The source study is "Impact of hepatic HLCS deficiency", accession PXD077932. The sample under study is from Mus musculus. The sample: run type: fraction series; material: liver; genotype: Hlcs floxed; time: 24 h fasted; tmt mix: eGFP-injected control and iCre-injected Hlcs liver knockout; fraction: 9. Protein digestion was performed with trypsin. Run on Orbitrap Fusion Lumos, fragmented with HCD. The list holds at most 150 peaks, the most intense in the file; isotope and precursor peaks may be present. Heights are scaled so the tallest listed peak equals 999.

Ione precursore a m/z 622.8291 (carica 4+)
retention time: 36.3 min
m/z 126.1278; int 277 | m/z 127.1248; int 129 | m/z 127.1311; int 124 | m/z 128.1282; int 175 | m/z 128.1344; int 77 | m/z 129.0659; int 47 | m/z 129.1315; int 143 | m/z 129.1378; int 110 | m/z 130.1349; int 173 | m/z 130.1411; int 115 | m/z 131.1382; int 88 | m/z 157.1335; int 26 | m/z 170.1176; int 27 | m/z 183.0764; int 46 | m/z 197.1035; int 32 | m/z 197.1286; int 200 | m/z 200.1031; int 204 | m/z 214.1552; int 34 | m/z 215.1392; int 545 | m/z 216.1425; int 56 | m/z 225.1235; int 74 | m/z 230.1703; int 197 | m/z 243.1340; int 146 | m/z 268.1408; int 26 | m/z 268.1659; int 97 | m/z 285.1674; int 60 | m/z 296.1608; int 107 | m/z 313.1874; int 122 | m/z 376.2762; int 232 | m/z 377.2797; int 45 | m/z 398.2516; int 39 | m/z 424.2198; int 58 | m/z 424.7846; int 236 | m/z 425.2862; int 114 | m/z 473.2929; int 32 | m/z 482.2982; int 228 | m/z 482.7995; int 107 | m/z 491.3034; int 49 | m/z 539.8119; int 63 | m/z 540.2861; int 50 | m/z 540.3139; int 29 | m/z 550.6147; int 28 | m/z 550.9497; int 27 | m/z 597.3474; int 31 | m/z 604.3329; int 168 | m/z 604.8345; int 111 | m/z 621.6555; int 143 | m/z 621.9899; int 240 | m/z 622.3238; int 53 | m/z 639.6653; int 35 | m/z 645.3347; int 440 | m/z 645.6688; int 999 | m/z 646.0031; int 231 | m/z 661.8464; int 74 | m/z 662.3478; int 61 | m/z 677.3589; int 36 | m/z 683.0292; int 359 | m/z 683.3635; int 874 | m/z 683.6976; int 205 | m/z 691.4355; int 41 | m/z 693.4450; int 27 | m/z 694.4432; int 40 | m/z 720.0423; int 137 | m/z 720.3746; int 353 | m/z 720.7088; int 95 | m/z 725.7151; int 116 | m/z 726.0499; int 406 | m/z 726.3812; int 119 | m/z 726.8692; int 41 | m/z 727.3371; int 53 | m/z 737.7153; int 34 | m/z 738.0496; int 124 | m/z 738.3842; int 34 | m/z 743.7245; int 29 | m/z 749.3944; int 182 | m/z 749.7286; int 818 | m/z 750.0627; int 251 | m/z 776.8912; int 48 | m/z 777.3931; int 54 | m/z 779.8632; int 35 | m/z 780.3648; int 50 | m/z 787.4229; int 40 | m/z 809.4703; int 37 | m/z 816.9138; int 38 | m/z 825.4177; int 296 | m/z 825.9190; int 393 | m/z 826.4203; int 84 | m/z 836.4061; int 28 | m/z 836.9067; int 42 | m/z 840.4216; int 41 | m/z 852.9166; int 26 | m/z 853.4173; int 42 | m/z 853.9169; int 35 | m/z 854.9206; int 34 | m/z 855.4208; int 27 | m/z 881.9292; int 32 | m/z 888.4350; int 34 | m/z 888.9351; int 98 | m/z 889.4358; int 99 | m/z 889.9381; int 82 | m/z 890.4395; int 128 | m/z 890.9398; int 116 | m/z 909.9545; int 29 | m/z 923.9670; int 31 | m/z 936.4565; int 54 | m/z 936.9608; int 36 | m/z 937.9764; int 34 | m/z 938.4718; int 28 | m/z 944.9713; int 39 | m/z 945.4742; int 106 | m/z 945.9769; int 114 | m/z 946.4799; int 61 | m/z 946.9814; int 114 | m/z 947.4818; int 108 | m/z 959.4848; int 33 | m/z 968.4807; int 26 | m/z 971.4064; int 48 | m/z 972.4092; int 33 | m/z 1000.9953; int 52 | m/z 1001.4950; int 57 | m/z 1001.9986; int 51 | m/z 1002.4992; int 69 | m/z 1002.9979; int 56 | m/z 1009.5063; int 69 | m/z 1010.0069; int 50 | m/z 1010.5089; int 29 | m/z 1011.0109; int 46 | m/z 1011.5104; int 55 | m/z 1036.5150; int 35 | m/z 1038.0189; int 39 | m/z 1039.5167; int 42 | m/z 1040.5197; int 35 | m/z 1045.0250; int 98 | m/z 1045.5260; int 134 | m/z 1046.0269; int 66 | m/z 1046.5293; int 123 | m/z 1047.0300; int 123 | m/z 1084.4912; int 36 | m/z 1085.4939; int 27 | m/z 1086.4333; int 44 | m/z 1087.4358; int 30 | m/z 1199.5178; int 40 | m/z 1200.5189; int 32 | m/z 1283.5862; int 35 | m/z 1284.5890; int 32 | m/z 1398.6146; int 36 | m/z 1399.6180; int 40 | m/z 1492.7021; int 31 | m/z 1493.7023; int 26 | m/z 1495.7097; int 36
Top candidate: ELAQIAGRPTEDEDDK(tmt)DK(tmt) [near certain, 99%]
Modifications: a TMT 6/10/11-plex tag on K16 and a TMT 6/10/11-plex tag on K18
Precursor mass error: +0.6 ppm
Matched intensity: 47%
Backbone bonds with an ion: 13 of 17
Protein: Protein phosphatase 1G (Ppm1g, Q61074)
Location: 113-130
Species: Mus musculus
Order not shown by the fragments: E1-L2, A6-R8, T10-E11
Fragment annotation: 645.6688 is y13^3+ isotope, 215.1392 is a2, 645.3347 is y13^3+, 825.9190 is y10^2+ isotope, 683.0292 is y14^3+, 825.4177 is y10^2+, 126.1278 is reporter ion, 424.7846 is y3^2+, 376.2762 is y1, 646.0031 is y13^3+ 2nd isotope, 482.2982 is y4^2+, 230.1703 is cleaved tag, 749.3944 is y16^3+, 128.1282 is reporter ion, 130.1349 is reporter ion, 604.3329 is y6^2+, 243.1340 is b2, 129.1315 is reporter ion, 127.1248 is reporter ion, 127.1311 is reporter ion, 313.1874 is internal-LAQ, 725.7151 is y15^3+, 130.1411 is reporter ion, 425.2862 is y3^2+ isotope, 604.8345 is y6^2+ isotope, 129.1378 is reporter ion, 296.1608 is b3-18, 482.7995 is y4^2+ isotope, 131.1382 is reporter ion, 826.4203 is y10^2+ 2nd isotope, 128.1344 is reporter ion, 225.1235 is b2-18, 661.8464 is y7^2+, 539.8119 is y5^2+, 662.3478 is y7^2+ isotope, 285.1674 is internal-AGR, 424.2198 is b4-18, 216.1425 is a2 isotope, 777.3931 is y9^2+ isotope, 491.3034 is y2, 776.8912 is y9^2+, 377.2797 is y1 isotope, 398.2516 is internal-IAGR, 473.2929 is y2-18, 540.3139 is y5^2+ isotope, 550.6147 is y10^3+, 550.9497 is y10^3+ isotope